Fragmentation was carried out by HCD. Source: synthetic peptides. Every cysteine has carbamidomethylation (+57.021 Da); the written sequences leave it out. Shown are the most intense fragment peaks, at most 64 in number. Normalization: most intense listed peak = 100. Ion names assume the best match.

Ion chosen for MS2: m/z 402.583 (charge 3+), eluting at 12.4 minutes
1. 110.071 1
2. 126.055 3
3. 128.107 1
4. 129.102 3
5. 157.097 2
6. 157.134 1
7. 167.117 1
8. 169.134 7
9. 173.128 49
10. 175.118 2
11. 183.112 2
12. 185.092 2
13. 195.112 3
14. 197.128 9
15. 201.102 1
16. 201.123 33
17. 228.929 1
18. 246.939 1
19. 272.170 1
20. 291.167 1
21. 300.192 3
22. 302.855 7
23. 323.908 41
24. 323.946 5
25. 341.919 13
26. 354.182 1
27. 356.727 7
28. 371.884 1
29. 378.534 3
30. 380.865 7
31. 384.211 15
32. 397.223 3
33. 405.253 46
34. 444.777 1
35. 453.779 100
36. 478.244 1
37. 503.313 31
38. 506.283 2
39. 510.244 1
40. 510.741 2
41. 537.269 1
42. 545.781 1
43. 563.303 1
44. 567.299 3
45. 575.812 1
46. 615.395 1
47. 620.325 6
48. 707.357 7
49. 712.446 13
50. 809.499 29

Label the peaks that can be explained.
157.097 int. PS-28
167.117 int. PP-28
169.134 int. VP-28
173.128 a2
175.118 y1
183.112 b2-18
185.092 int. PS
195.112 int. PP
197.128 int. VP
201.123 b2
272.170 y2
300.192 b3
302.855 y8^3+
356.727 y6^2+
405.253 y7^2+
444.777 y8-18^2+
453.779 y8^2+
503.313 y9^2+
615.395 y5
712.446 y6
809.499 y7

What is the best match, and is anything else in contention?
TVVPPPSKKPR
Confidence: firm, 99%